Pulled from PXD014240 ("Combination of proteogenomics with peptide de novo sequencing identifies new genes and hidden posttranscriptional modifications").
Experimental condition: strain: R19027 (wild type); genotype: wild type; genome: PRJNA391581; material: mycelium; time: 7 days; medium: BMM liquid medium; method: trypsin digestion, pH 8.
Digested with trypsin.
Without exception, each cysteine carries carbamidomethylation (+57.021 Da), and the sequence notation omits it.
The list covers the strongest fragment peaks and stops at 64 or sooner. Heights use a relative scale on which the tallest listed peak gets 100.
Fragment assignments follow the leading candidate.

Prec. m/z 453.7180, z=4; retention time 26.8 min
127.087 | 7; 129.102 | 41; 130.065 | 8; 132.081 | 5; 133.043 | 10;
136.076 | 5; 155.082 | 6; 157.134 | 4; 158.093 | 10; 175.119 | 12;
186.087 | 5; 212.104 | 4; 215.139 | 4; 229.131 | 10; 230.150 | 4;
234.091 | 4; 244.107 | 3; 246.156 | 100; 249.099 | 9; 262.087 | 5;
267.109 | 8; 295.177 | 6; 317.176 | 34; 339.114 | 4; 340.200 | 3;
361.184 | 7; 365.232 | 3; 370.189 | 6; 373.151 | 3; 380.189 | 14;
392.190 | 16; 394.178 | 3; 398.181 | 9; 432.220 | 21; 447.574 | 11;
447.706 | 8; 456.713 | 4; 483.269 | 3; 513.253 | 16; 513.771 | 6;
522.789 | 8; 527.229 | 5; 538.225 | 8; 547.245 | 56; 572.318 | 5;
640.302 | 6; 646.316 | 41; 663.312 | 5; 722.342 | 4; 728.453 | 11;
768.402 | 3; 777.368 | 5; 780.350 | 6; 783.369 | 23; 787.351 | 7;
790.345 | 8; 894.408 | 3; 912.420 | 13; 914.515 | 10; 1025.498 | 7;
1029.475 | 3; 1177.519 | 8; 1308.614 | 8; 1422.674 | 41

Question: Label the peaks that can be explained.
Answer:
ion	m/z
int. PG-CO	127.09
a1	133.04
int. PG	155.08
y1-NH3	158.09
y1	175.12
int. PGG	212.10
y2-NH3	229.13
int. TK	230.15
a2	234.09
int. GW	244.11
y2	246.16
int. EH-H2O	249.10
b2	262.09
int. EH	267.11
int. KPGG	340.20
y3	361.18
b3-NH3	373.15
int. IEH	380.19
y7(2+)	392.19
b7(2+)	394.18
int. PGGW	398.18
y4	432.22
y8-H2O(2+)	447.71
y8(2+)	456.71
y9(2+)	513.25
b5-NH3	527.23
y5	547.25
y6	646.32
y12(2+)	663.31
y7	783.37
b7	787.35
y8-H2O	894.41
y8	912.42
y9	1025.50
b9	1029.48
y12-NH3	1308.61
y13	1422.67

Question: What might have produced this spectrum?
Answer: CTKPGGWIEHVDADAR
Reliability: firm, 99%

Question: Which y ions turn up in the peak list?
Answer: y1, y2, y3, y4, y5, y6, y7, y8, y9, y12 and y13.

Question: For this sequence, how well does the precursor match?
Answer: Referenced to the computed m/z of 453.7178, the error is +0.5 ppm.

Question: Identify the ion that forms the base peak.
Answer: Ion y2 is the peak at m/z 246.156: the last 2 residues (AR), charge 1+.